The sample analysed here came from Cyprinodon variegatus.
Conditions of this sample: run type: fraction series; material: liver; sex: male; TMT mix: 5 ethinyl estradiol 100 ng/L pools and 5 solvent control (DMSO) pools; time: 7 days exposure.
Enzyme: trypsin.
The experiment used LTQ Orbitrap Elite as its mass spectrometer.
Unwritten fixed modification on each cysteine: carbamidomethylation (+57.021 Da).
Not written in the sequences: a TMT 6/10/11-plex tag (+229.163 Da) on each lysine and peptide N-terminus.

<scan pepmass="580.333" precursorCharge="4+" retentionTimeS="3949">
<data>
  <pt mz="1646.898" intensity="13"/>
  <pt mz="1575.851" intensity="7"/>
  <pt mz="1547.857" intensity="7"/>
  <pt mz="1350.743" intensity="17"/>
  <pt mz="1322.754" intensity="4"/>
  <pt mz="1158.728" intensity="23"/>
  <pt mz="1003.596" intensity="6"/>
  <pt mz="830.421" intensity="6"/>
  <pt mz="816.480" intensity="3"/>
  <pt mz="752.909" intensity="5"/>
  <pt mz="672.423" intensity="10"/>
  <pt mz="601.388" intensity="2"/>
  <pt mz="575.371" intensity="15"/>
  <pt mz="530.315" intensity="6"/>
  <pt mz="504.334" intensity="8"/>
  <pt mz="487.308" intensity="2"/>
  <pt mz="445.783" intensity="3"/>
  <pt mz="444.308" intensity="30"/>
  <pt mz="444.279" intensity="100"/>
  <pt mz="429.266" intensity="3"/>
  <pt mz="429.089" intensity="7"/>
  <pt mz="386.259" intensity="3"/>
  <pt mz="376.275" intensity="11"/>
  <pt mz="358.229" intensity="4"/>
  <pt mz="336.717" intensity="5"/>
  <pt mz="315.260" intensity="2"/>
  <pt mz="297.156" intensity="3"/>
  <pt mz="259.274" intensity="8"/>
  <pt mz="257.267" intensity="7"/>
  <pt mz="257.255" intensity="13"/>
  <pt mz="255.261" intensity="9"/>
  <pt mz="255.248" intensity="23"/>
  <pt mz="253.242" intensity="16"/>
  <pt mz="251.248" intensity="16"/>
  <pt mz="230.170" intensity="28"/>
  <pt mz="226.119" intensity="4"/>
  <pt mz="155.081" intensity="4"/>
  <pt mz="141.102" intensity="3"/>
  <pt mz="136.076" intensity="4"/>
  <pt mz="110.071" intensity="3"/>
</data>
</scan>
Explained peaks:
376.28  y1
504.33  y2
575.37  y3
672.42  y4
336.72  y4^2
358.23  b1
429.27  b2
530.32  b3
830.42  b6
1350.74  b8
752.91  b10^2
1575.85  b11
1646.90  b12
487.31  y2-17
1322.75  a8
1547.86  a11
226.12  int PGA
297.16  int PAQ
136.08  immonium Y
230.17  intact tag
Top candidate: QATGQDYKPGAAPAQK
ID confidence: very strong
Runners-up: none found
Cleavages seen: 11 of 15 | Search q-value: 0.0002 | Order not fixed by the main ion series: G4-D6, Y7-K8, P9-G10